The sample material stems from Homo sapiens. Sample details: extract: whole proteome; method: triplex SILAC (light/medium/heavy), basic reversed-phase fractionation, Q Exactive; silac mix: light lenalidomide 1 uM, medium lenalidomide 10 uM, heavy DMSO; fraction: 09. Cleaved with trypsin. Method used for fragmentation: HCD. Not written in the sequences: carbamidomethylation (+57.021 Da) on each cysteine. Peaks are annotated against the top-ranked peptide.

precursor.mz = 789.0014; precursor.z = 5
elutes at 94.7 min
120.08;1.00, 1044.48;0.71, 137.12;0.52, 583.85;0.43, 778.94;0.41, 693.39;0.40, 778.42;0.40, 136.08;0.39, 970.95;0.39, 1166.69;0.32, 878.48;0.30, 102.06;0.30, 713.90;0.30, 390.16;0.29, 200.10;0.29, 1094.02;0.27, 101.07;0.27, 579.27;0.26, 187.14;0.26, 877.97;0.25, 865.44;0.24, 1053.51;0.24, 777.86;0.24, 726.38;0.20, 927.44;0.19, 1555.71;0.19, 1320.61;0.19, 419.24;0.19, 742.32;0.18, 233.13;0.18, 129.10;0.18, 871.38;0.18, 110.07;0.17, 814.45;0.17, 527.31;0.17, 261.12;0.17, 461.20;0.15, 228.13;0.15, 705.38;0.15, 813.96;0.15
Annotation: immonium Q = 101.07; immonium E = 102.06; immonium H = 110.07; immonium F = 120.08; immonium Y = 136.08; a2 = 187.14; internal AQ = 200.10; internal QV = 228.13; internal PY-CO = 233.13; internal PY = 261.12; internal PYE = 390.16; y3 = 419.24; internal PYEA = 461.20; b9++ = 527.31; y4 = 579.27; b10++ = 583.85; b12++ = 713.90; y5 = 742.32; y12++ = 777.86; b13++ = 778.42; b14++ = 813.96; b14++ isotope = 814.45; b15++ = 877.97; b15++ isotope = 878.48; y15++ = 927.44; y16++ = 970.95; y17++ = 1044.48; y18++ = 1094.02; b10 = 1166.69; y10 = 1320.61
Sequences that fit:
1) TLKEIHLAFLPYEAQVFSLDAPHSTYNLYCPFR | fairly high
Molecular formula: C185H270N44O50S | Monoisotopic mass: 3939.9658 Da | Explained intensity: 76% | Backbone bonds with an ion: 14 of 32 | Protein match: Syntaxin-binding protein 2 (STXBP2, Q15833) | Residues: 129-161 | Protein's organism: Homo sapiens